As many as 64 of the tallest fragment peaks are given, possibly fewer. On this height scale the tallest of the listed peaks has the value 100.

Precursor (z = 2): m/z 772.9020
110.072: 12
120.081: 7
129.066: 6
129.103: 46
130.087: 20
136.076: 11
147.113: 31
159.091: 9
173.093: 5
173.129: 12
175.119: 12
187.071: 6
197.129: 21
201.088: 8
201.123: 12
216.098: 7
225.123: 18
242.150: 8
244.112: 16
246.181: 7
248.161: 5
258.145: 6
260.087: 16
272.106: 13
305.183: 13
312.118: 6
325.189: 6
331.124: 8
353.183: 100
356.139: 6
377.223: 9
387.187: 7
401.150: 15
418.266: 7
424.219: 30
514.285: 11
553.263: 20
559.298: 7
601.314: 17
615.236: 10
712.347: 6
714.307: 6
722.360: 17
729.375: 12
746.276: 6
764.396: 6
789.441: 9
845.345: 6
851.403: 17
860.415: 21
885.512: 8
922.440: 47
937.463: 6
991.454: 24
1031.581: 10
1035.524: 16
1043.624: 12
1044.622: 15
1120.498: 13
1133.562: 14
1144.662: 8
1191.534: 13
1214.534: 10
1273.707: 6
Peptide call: (+26.02)-NMEINKEELLGTK (prob. 90%)
Precursor mass error: -1.4 ppm
Share of listed intensity explained: 23%
Cleavages seen: 8 of 12
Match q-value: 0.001
Protein match: Small ribosomal subunit protein mS35 (MRPS35, P82673)
Residues: 275-287
Measured neutral mass: 1543.789 Da
Order taken from the database: N1-M2, N5-K6, E7-L9
Peak assignments:
110.072: 12 "n/a"
120.081: 7 "n/a"
129.066: 6 "n/a"
129.103: 46 "y1-H2O"
130.087: 20 "y1-NH3"
136.076: 11 "n/a"
147.113: 31 "y1"
159.091: 9 "n/a"
173.093: 5 "n/a"
173.129: 12 "n/a"
175.119: 12 "n/a"
187.071: 6 "n/a"
197.129: 21 "n/a"
201.088: 8 "n/a"
201.123: 12 "n/a"
216.098: 7 "n/a"
225.123: 18 "n/a"
242.150: 8 "n/a"
244.112: 16 "a2"
246.181: 7 "n/a"
248.161: 5 "y2"
258.145: 6 "n/a"
260.087: 16 "n/a"
272.106: 13 "b2"
305.183: 13 "y3"
312.118: 6 "n/a"
325.189: 6 "n/a"
331.124: 8 "n/a"
353.183: 100 "n/a"
356.139: 6 "n/a"
377.223: 9 "n/a"
387.187: 7 "n/a"
401.150: 15 "b3"
418.266: 7 "y4"
424.219: 30 "n/a"
514.285: 11 "n/a"
553.263: 20 "n/a"
559.298: 7 "n/a"
601.314: 17 "n/a"
615.236: 10 "n/a"
712.347: 6 "n/a"
714.307: 6 "n/a"
722.360: 17 "n/a"
729.375: 12 "n/a"
746.276: 6 "n/a"
764.396: 6 "p-NH3++"
789.441: 9 "y7"
845.345: 6 "n/a"
851.403: 17 "n/a"
860.415: 21 "n/a"
885.512: 8 "n/a"
922.440: 47 "n/a"
937.463: 6 "n/a"
991.454: 24 "n/a"
1031.581: 10 "y9"
1035.524: 16 "n/a"
1043.624: 12 "n/a"
1044.622: 15 "n/a"
1120.498: 13 "n/a"
1133.562: 14 "n/a"
1144.662: 8 "y10"
1191.534: 13 "n/a"
1214.534: 10 "n/a"
1273.707: 6 "y11"

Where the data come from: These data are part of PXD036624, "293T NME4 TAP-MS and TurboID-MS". Sample: Homo sapiens. Recorded for this sample: strain: HEK293T; material: cells; treatment: bait: NME4. Proteins were subjected to digestion with trypsin. Fragmentation by HCD; spectra measured on Q Exactive HF.